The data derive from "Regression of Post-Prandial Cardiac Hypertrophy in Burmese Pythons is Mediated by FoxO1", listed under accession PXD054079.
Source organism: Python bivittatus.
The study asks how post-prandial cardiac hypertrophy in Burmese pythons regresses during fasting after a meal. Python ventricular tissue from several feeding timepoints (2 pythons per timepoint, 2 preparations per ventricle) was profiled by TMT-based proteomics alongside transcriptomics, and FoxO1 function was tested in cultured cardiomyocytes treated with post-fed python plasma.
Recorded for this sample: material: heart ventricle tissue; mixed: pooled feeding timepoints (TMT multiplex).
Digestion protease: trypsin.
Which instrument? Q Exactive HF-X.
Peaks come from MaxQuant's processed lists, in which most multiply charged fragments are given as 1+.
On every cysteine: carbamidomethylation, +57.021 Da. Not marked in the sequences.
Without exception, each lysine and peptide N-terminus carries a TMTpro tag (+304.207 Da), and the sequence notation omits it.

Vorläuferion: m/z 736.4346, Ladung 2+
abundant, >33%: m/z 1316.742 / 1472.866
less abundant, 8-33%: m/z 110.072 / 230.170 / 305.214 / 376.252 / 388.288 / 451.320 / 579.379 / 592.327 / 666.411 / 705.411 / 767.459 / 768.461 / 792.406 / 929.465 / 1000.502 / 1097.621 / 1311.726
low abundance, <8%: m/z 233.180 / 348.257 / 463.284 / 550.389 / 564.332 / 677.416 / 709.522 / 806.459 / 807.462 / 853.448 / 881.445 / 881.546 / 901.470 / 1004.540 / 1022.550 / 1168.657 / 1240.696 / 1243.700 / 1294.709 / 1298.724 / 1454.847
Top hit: ASEITSQK (confidence 99%)
Modifications: only the fixed ones
Molecular formula: C51[13C]14H112N12[15N]4O21
Calculated monoisotopic mass: 1470.8539 Da
Precursor error: +0.5 ppm
Backbone bonds with an ion: 7 of 7
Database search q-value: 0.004
Protein's organism: Python bivittatus
Observed mass: 1470.855 Da
Order not fixed by the main ion series: none
Annotation: 305.214 (whole tag); 348.257 (a1); 376.252 (b1); 451.320 (y1); 463.284 (b2); 564.332 (a3); 579.379 (y2); 592.327 (b3); 666.411 (y3); 677.416 (a4); 705.411 (b4); 767.459 (y4); 806.459 (b5)